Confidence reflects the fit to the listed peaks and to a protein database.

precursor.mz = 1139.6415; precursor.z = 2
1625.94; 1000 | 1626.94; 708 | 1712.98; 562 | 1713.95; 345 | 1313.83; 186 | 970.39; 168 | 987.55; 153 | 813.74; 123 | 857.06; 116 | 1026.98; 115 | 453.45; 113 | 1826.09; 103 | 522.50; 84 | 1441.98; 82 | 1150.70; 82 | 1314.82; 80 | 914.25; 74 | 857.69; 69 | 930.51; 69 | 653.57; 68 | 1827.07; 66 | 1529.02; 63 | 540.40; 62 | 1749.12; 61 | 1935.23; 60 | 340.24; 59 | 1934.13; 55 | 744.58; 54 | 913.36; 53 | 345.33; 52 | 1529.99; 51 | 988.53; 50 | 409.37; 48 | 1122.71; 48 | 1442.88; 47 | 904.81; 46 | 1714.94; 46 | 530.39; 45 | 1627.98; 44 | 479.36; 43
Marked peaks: 345.33 y3 +PTK; 530.39 y4 +K[Carbamidomethyl]; 744.58 y6 +TL; 930.51 y8 +GE; 987.55 y9 +G; 1150.70 y10 +Y; 1313.83 y11 +Y; 1441.98 y13 +GA; 1529.02 y14 +S; 1625.94 y15 +P; 813.74 y15^2; 1712.98 y16 +S; 857.06 y16^2; 1826.09 y17 +L; 970.39 y18^2 +I; 1026.98 y19^2 +I; 340.24 b3 +LLI; 453.45 b4 +I; 653.57 b6 +LS; 1749.12 b17; 1934.13 b18 +K[Carbamidomethyl]; 904.81 y17-H2O^2; 988.53 y9+i; 1314.82 y11+i; 1442.88 y13+i; 1529.99 y14+i; 1626.94 y15+i; 1713.95 y16+i; 1827.07 y17+i; 1935.23 b18+i
Hits:
1) LLIILSPSGAYYGGETLK[Carbamidomethyl]PTK: very likely
Matched intensity: 89%
Protein: Probable branched-chain-amino-acid aminotransferase (ilvE, P63512)
Neutral mass: 2277.268 Da

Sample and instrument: The sample under study is from Staphylococcus aureus subsp. aureus str. Newman. Sample details: strain: Newman; material: cells; medium: chemically defined medium without methionine; treatment: methionine addition after methionine deprivation; dose: 10 mM methionine; time: 240 min after methionine addition; method: Orbitrap Elite, label-free. The peptides result from digestion with trypsin. The peptide ions were fragmented by CID. Fragment tolerance: 0.5 m/z.